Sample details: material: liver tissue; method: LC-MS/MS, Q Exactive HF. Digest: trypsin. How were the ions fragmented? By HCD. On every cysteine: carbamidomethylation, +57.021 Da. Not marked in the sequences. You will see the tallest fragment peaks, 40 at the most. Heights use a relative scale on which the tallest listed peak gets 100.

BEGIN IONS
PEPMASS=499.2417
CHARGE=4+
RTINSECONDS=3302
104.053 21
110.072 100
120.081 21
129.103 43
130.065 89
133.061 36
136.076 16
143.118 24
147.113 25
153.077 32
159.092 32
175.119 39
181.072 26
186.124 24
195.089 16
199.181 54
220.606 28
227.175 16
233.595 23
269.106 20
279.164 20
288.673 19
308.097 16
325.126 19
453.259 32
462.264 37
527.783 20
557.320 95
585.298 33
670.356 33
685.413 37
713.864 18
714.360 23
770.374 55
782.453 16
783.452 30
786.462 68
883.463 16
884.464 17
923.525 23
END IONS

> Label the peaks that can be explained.
175.119,y1 +R
557.320,y4 +PWV
279.164,y4(2+)
685.413,y5 +K
786.462,y6 +T
923.525,y7 +H
462.264,y7(2+)
527.783,y8(2+) +M
585.298,y9(2+) +D
670.356,y11(2+) +GL
713.864,y12(2+) +S
181.072,b1 +[+43.0058]-H
325.126,b3 +GS
453.259,y7-H2O(2+)
153.077,a1
269.106,internal MH
104.053,imm M
110.072,imm H
159.092,imm W
714.360,y12(2+) 13C

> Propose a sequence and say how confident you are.
- [+43.0058]-HGSWGSGLDMHTKPWVR (prob. 99%)

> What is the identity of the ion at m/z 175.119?
The m/z 175.119 peak is y1, meaning the last residue (R), charge 1+.

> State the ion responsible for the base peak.
The identity of the m/z 110.072 peak is imm H: the immonium ion of histidine.